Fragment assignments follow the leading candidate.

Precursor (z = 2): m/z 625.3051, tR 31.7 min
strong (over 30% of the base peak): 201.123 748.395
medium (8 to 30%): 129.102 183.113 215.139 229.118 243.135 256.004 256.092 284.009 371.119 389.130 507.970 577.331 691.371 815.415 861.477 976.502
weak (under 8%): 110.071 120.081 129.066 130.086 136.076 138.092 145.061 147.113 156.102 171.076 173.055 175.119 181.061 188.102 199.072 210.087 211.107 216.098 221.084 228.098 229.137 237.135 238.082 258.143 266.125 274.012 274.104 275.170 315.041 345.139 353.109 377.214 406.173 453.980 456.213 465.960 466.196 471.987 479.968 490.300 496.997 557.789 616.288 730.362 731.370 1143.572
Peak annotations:
175.119: y1
377.214: y3
490.300: y4
577.331: y5
691.371: y6
748.395: y7
861.477: y8
976.502: y9
173.055: b2
274.104: b3
389.130: b4
731.370: y7-NH3
256.092: b3-H2O
371.119: b4-H2O
145.061: a2
183.113: internal SL-H2O
201.123: internal SL
215.139: internal LT
229.118: internal DL
Call: N[+0.9840]GTDLGNSLTTR
Posterior probability: 99%
Other possibilities: none in contention
Mods: deamidation on N1
Intensity explained: 62%
Backbone bonds with an ion: 9 of 11
Taxon: Homo sapiens
Neutral mass: 1248.596 Da
Stretches of unproven order: N1-G2

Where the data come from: Organism(s): Homo sapiens. The peptides result from digestion with trypsin. Fragment ions were generated by HCD.